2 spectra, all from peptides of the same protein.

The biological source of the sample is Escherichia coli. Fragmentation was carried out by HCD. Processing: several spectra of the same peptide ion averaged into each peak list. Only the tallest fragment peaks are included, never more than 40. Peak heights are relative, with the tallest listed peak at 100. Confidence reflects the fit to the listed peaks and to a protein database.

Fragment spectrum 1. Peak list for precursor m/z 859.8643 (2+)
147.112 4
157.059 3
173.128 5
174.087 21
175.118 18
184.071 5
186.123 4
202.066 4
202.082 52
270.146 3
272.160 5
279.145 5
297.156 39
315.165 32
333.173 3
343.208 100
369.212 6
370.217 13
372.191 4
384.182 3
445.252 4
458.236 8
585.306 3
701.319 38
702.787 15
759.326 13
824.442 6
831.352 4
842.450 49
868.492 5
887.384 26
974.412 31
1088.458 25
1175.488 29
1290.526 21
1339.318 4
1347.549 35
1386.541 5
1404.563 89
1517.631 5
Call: NSIGGN(+0.98)SNSGEGGEDPAR, almost certain, 99%
Fragment assignments: 175.118 is y1; 343.208 is y3; 458.236 is y4; 701.319 is y7; 887.384 is y9; 974.412 is y10; 1088.458 is y11; 1175.488 is y12; 1290.526 is y13; 1347.549 is y14; 1404.563 is y15; 702.787 is y15^2+; 1517.631 is y16; 759.326 is y16^2+; 202.082 is b2; 315.165 is b3; 372.191 is b4; 1386.541 is y15-H2O; 184.071 is b2-H2O; 297.156 is b3-H2O; 174.087 is a2

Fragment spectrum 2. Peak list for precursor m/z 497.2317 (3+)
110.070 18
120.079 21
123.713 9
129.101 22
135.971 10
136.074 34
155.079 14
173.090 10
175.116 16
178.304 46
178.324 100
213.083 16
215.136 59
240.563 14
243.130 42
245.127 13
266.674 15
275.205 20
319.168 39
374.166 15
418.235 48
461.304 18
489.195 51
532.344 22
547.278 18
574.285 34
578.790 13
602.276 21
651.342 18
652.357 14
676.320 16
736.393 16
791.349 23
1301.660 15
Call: PFEDLPDEEVGSR, almost certain, 99%
Fragment assignments: 175.116 is y1; 319.168 is y3; 418.235 is y4; 547.278 is y5; 676.320 is y6; 791.349 is y7; 245.127 is b2; 374.166 is b3; 489.195 is b4; 602.276 is b5; 574.285 is a5; 120.079 is imm. F

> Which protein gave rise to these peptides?
Glutamate synthase [NADPH] large chain (gltB, P09831).

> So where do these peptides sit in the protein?
PFEDLPDEEVGSR (435-447), NSIGGNSNSGEGGEDPAR (881-898).

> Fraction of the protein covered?
31 of its 1486 residues (2%).